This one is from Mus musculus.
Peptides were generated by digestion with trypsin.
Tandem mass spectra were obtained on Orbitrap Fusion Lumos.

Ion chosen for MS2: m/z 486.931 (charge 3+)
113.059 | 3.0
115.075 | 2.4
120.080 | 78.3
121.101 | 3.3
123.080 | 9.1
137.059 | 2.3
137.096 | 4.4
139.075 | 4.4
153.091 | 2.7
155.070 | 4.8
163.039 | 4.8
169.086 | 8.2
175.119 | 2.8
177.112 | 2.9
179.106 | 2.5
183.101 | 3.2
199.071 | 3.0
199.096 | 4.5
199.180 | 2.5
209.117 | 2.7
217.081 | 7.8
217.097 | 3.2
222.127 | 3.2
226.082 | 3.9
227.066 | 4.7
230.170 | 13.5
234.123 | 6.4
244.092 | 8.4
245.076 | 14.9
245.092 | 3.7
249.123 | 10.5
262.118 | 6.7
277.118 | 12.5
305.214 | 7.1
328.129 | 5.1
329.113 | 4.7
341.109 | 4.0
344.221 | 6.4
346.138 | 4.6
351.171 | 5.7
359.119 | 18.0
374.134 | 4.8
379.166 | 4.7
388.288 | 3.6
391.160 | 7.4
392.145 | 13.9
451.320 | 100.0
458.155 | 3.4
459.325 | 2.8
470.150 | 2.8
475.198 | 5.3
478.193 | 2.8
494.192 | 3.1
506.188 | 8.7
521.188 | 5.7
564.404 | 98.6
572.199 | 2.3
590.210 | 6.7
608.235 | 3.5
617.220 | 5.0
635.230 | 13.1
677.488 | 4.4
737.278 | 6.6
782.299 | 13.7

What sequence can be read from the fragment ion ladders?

For precursor m/z 486.931 and charge 3+: neutral mass 1457.771 Da.

y series, reading in from the C-terminus, initial value water plus a proton (19.018):
y1 451.320: +432.302 = K(+304.21)
y2 564.404: +113.084 = L/I
y3 677.488: +113.084 = L/I
Mass difference, last y ion to MH+: 781.29 = a gap of unknown composition

The b series goes from the N-terminus, and its starting value is a proton (1.007):
b2 277.118: +276.111 = possibly E + F (order not shown)
b3 392.145: +115.027 = D
b4 521.188: +129.043 = E
b5 635.230: +114.042 = N
b6 782.299: +147.069 = F
End of the b ladder to MH+ - H2O: 658.47 = a gap of unknown composition

Sequence with mass gaps: <276.111>DENFLLK[TMTpro]. Leu and Ile weigh the same, so both are written L.

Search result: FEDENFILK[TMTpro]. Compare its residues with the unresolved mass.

- FE: calculated 276.111, observed 276.111
Total: 1457.773 Da calculated, 1457.771 Da from the precursor.

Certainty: 0.99
Marked peaks:
120.08 immonium F
217.08 int(ED-CO)
226.08 int(EN-H2O)
227.07 int(ED-H2O)
234.12 int(NF-CO)
244.09 int(EN)
245.08 int(ED)
249.12 a2
262.12 int(NF)
277.12 b2
305.21 cleaved tag
341.11 int(DEN-H2O)
359.12 int(DEN)
374.13 b3-H2O
391.16 int(ENF)
392.15 b3
451.32 y1
506.19 int(DENF)
521.19 b4
564.40 y2
617.22 b5-H2O
635.23 b5
677.49 y3
782.30 b6